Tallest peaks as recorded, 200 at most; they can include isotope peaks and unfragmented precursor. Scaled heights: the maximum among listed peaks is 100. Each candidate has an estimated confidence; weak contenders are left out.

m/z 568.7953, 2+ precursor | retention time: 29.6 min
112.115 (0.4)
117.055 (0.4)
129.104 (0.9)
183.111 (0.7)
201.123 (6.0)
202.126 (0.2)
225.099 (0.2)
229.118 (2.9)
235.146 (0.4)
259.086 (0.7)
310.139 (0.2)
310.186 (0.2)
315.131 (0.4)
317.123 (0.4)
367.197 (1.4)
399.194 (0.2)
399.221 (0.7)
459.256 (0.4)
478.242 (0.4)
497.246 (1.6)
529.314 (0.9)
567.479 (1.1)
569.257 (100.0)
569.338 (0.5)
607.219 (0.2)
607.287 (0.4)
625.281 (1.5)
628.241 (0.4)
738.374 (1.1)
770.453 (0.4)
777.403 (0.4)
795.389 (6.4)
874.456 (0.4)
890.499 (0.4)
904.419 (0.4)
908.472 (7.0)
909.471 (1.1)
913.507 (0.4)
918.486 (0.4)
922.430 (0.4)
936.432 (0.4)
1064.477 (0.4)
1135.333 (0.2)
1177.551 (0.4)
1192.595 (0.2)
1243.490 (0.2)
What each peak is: y3 +GYK at 367.20 | y5 +EE at 625.28 | y6 +I at 738.37 | y7 +G at 795.39 | y8 +L at 908.47 | b2 +DI at 229.12 | b4 +LG at 399.22 | y1-H2O at 129.10 | a2 at 201.12 | a2 isotope at 202.13 | y8 isotope at 909.47
Shortlist:
1. DILGIEEGYK (prob. 99%)
Modified residues: none | Elemental formula: C51H81N11O18 | Calculated monoisotopic mass: 1135.5761 Da | Matched intensity: 20% | Bond coverage: 5 of 9 | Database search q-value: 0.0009 | Protein: ATP-dependent 6-phosphofructokinase (LOC101512819, A0A1S2XXN9) | Position in protein: 182-191 | Species: Cicer arietinum | Order taken from the database: D1-I2, G8-K10

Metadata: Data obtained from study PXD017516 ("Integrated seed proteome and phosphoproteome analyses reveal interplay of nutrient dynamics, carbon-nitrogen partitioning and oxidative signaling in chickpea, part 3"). Sample species: Cicer arietinum. The digest was prepared with trypsin. Spectrometer: TripleTOF 6600.